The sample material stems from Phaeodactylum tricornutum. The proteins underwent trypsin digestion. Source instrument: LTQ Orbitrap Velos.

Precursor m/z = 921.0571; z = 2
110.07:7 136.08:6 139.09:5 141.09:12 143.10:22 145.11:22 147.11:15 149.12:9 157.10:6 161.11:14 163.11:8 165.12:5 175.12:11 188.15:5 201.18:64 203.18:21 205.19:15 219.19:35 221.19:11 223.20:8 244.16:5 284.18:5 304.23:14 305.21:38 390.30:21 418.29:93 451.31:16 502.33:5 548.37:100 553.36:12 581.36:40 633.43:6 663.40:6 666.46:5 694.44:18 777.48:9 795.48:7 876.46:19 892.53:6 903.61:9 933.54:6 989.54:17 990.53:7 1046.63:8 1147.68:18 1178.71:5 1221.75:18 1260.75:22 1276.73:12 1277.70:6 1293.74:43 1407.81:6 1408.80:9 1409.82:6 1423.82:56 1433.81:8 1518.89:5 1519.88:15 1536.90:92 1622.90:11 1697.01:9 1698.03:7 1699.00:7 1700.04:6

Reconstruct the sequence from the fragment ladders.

The precursor ion at m/z 921.0571 carries charge 2+, so its neutral mass is 1840.100 Da.

From the C-terminus, the y series, with water plus one proton (19.018) as its origin:
y2 548.37: +529.35 = possibly K(+304.21) + P (order not shown)
y3 663.40: +115.03 = D
y5 933.54: +270.14 = possibly N + R (order not shown)
y6 1046.63: +113.09 = L/I
y7 1147.68: +101.05 = T
y8 1260.75: +113.07 = L/I
y9 1423.82: +163.07 = Y
Gap between the last y ion and the whole peptide (MH+): 417.29 = L/I with the terminal +304.21

Beginning at a proton (1.007), read the b ions from the N-terminus:
b1 418.29: +417.28 = L/I with the terminal +304.21
b2 581.36: +163.07 = Y
b3 694.44: +113.08 = L/I
b4 795.48: +101.04 = T
b? 1178.71: +383.23 = a gap, left open
b? 1293.74: +115.03 = D
Taking water and the last b ion from MH+ leaves 529.36 = possibly K(+304.21) + P (order not shown)

Combined: [+304.2054]-LYLTL<270.14>D<529.35>. These steps give only the mass of each gap. Mass does not tell L from I, so L stands for either.

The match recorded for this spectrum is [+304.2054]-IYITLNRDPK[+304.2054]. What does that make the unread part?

270.14: NR, 270.144 by calculation
529.35: PK[+304.2054], 529.353 by calculation
Whole peptide: calculated 1840.103 Da, measured 1840.100.

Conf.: near certain, 99%
Interpreted peaks: 548.37 -> y2 | 663.40 -> y3 | 933.54 -> y5 | 1046.63 -> y6 | 1147.68 -> y7 | 1260.75 -> y8 | 1423.82 -> y9 | 418.29 -> b1 | 581.36 -> b2 | 694.44 -> b3 | 795.48 -> b4 | 1178.71 -> b7 | 1293.74 -> b8 | 777.48 -> b4-H2O | 1276.73 -> b8-NH3 | 390.30 -> a1 | 553.36 -> a2 | 136.08 -> imm. Y | 305.21 -> tag ion